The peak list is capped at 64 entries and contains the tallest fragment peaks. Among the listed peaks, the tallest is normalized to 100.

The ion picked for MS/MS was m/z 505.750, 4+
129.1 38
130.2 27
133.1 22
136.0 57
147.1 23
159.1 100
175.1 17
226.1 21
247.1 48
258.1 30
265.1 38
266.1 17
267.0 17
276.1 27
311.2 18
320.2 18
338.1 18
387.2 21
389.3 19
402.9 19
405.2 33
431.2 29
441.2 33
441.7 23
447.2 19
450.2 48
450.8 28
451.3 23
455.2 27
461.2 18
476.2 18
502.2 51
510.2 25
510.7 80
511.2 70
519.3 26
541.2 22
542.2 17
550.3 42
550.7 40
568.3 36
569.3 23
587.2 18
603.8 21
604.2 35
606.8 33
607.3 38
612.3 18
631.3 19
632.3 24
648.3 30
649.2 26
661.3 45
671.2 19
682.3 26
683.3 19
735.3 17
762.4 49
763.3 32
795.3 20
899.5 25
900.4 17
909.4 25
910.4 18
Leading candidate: KYLNEC[+57.0215]LAEHTGQSIEK
Reliability: 0.99
Not ruled out: none found
Mods: carbamidomethylation on C6
Calculated mass: 2018.9731 Da
Intensity explained: 36%
Cleavages seen: 13 of 16
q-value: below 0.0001
From protein: ATP-dependent Clp protease proteolytic subunit (clpP, Q115M5)
Residues: 146-162
Measured neutral mass: 2018.971 Da
Residues the ladder does not order: K1-L3, A8-E9
Fragment assignments:
129.1 y1-H2O
136.0 immonium Y
147.1 y1
276.1 y2
387.2 b3-H2O
389.3 y3
405.2 b3
450.2 y8²⁺
476.2 y4
502.2 b4-NH3
519.3 b4
550.3 y10²⁺
604.2 y5
607.3 y11²⁺
631.3 b5-NH3 or y16³⁺
648.3 b5
661.3 y6
762.4 y7
763.3 y7 M+1
899.5 y8
900.4 y8 M+1

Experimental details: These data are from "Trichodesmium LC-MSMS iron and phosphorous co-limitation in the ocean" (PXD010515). The sample originates from Trichodesmium erythraeum IMS101. Sample conditions: strain: IMS101. Enzymatic digestion was performed using trypsin. Which instrument? Orbitrap Fusion. Fragments were measured at unit resolution, so match them within 0.5 m/z.